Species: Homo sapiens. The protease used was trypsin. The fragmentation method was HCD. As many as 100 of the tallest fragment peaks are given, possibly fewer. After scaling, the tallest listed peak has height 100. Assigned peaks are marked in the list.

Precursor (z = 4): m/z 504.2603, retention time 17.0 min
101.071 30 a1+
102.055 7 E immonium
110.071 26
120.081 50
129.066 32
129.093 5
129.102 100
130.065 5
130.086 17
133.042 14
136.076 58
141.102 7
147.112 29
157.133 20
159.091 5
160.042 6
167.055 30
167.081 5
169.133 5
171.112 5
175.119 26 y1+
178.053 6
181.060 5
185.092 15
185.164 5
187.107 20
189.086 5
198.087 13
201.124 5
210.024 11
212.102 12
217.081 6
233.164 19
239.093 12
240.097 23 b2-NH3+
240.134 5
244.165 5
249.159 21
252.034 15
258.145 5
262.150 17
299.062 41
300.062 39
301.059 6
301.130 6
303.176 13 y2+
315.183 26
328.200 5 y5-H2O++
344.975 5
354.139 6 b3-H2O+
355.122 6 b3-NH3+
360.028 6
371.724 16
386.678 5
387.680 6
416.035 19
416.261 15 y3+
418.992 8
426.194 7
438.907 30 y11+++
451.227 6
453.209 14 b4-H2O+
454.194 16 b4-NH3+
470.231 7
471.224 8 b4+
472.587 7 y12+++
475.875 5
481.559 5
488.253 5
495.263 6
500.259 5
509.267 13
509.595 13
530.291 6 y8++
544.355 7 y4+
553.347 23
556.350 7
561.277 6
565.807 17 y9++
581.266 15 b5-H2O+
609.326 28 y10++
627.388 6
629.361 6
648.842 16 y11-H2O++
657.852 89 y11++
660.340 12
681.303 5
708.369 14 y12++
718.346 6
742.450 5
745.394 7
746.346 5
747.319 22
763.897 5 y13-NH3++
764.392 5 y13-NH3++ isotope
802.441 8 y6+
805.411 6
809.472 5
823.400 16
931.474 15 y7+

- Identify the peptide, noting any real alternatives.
  QQDVQTPSAKEEEKIQR [99%]

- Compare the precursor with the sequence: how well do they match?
  The expected m/z is 504.2605, making the error -0.3 ppm.

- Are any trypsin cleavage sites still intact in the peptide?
  It contains 2, located after K10 and K14.

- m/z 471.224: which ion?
  m/z 471.224 corresponds to b4+, i.e. the first 4 residues (QQDV), charge 1+.

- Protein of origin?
  Disintegrin and metalloproteinase domain-containing protein 29 (ADAM29, Q9UKF5), residues 707 to 723.